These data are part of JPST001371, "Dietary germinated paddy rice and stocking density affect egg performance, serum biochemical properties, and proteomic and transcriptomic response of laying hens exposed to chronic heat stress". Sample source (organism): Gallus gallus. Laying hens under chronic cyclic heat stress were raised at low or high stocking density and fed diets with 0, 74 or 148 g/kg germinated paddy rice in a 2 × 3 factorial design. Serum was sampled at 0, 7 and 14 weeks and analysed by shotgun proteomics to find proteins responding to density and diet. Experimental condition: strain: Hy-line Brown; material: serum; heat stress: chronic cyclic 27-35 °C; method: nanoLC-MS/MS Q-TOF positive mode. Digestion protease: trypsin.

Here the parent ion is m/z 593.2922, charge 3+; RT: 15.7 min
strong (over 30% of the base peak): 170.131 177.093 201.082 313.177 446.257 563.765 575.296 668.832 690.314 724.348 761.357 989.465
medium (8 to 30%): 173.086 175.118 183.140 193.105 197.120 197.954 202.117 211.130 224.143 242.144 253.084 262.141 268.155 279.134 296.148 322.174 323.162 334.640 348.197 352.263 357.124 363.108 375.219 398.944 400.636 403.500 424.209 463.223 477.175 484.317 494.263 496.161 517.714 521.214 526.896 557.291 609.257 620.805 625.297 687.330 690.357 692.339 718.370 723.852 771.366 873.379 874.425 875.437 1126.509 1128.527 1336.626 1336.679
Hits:
1) EALQPIHDLADEAISR: 0.99
PTMs: none; Cleavages seen: 12 of 15; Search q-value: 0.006; Order not fixed by the main ion series: E1-A2, L3-Q4, P5-I6
Fragment annotation: 563.765: y10++ | 761.357: y7 | 989.465: y9 | 724.348: y13-NH3++ | 575.296: y5 | 446.257: y4 | 668.832: y12++ | 313.177: int. ALQ | 201.082: b2 | 690.314: y6 | 253.084: int. HD | 173.086: a2 | 348.197: int. PIH | 1126.509: y10 | 242.144: int. LQ | 424.209: b4-H2O | 463.223: int. PIHD | 874.425: y8 | 262.141: y2 | 723.852: y13-H2O++ | 771.366: b7-H2O | 296.148: b3-H2O | 375.219: y3 | 175.118: y1 | 557.291: y5-H2O | 1336.679: y12